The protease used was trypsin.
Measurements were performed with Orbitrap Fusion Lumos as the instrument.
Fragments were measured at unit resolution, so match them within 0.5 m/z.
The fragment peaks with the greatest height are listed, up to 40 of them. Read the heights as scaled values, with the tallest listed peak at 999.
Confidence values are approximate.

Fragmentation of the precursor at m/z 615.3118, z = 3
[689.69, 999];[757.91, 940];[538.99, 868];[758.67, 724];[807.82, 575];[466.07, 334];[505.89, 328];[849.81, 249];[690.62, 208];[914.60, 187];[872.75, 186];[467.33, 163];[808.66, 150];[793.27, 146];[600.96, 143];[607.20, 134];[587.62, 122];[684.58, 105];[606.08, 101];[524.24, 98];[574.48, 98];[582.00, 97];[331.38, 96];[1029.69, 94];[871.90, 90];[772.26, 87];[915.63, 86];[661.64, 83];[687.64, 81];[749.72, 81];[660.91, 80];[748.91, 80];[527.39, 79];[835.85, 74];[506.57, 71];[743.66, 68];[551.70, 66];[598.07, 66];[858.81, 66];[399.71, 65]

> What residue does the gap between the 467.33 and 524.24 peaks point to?
The distance between the peaks is 56.91, which fits the residue mass of glycine (G), 57.02.

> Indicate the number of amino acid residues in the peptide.
17 residues in total.

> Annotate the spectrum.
[(331.38, "y(3)"), (574.48, "y(5)"), (687.64, "y(6)"), (466.07, "y(8)²⁺"), (587.62, "y(11)²⁺"), (660.91, "y(12)²⁺"), (689.69, "y(13)²⁺"), (505.89, "y(14)³⁺"), (807.82, "y(15)²⁺"), (538.99, "y(15)³⁺"), (871.90, "y(16)²⁺"), (582.00, "y(16)³⁺"), (467.33, "b(4)"), (524.24, "b(5)"), (914.60, "b(9)"), (1029.69, "b(10)"), (793.27, "b(15)²⁺"), (849.81, "b(16)²⁺"), (915.63, "b(9)+i")]

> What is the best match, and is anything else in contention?
TEVHGFAGDDQLKDALK (prob. 99%)